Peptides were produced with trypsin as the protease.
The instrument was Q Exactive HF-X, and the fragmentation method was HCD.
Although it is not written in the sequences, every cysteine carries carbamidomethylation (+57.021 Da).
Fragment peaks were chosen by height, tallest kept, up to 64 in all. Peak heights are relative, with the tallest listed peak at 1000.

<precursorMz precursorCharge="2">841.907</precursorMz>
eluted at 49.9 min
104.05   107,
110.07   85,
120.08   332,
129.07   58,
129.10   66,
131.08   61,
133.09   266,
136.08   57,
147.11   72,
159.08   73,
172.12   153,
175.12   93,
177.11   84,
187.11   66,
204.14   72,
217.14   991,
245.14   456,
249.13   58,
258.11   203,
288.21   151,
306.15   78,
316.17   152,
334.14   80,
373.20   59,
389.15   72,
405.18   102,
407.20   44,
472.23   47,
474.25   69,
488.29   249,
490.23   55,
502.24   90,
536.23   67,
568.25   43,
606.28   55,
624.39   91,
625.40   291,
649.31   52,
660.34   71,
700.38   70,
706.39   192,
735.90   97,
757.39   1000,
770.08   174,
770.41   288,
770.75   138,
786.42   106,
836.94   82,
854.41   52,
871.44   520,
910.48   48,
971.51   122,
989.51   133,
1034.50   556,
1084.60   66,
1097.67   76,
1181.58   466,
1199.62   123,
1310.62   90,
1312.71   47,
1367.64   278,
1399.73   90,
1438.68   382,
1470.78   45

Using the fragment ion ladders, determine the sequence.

The precursor at m/z 841.907 with charge 2+ has a neutral mass of 1681.799 Da.

y ions read from the C-terminal end; the starting point is water plus a proton (19.018):
y1 175.12: +156.10 = R
y2 288.21: +113.09 = L/I
y4 488.29: +200.08 = perhaps A + E (order unknown)
y6 660.34: +172.05 = perhaps D + G (order unknown)
y7 757.39: +97.05 = P
y8 871.44: +114.05 = N
y9 1034.50: +163.06 = Y
y10 1181.58: +147.08 = F
y11 1310.62: +129.04 = E
y12 1367.64: +57.02 = G
y13 1438.68: +71.04 = A
Difference between MH+ and the last y ion: 244.13 = perhaps F + P, or L/I + M (order unknown)

From a start of one proton (1.007), the b ions read from the N-terminal end:
b2 245.14: +244.13 = perhaps F + P, or L/I + M (order unknown)
b3 316.17: +71.03 = A
b4 373.20: +57.03 = G
b5 502.24: +129.04 = E
b6 649.31: +147.07 = F

Reading, N- to C-terminus: <244.13>AGEFYNP<172.05><200.08>LR (unresolved stretches are given as masses). Mass does not tell L from I, so L stands for either.

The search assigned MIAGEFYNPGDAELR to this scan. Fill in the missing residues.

- MI: calculated 244.125, observed 244.13
- GD: calculated 172.048, observed 172.05
- AE: calculated 200.080, observed 200.08
Total: 1681.777 Da calculated, 1681.799 Da from the precursor.

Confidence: confident, 99%
Fragment ions: y7 at 757.39, a2 at 217.14, y9 at 1034.50, y8 at 871.44, y10 at 1181.58, b2 at 245.14, y13 at 1438.68, Imm-F at 120.08, y12 at 1367.64, y4 at 488.29, internal AGE at 258.11, b3 at 316.17, y2 at 288.21, Imm-M at 104.05, internal AGEF at 405.18, y1 at 175.12, b5 at 502.24, y11 at 1310.62, internal GEF at 334.14, y6 at 660.34, a5 at 474.25, b4 at 373.20, internal AG at 129.07, Imm-Y at 136.08, y8-NH3 at 854.41, b6 at 649.31